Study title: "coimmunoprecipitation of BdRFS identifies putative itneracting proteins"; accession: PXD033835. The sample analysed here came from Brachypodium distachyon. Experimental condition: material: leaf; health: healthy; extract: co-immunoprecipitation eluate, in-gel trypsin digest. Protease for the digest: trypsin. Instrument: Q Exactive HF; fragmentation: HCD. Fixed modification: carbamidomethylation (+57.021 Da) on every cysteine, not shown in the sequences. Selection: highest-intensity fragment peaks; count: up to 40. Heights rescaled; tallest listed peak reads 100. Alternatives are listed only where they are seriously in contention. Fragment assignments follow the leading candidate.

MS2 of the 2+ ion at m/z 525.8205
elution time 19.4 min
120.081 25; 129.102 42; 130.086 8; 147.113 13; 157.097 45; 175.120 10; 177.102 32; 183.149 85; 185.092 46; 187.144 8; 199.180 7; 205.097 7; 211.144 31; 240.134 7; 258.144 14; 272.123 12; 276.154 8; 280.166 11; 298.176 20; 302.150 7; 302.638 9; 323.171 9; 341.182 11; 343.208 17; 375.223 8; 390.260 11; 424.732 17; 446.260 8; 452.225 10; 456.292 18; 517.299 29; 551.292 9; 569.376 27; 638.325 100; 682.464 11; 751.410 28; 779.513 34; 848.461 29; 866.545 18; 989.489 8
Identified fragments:
  157.097 a2
  175.120 y1
  185.092 b2
  272.123 b3
  280.166 int SPL-H2O
  298.176 int SPL
  343.208 y3
  390.260 y7²⁺
  456.292 y4
  569.376 y5
  682.464 y6
  779.513 y7
  866.545 y8
Top candidate: SPSPLLLPAR (prob. 99%)
Mods: none
Elemental formula: C48H83N13O13
Matched intensity: 33%
Observed mass: 1049.626 Da
Order not shown by the fragments: S1-P2, P8-A9
Probably mixed in: GFPISVYNR, charge 2, m/z 526.78; its peaks: b2 205.097, b3 302.150, y3 452.225, y4 551.292, y5 638.325, y6 751.410, y7 848.461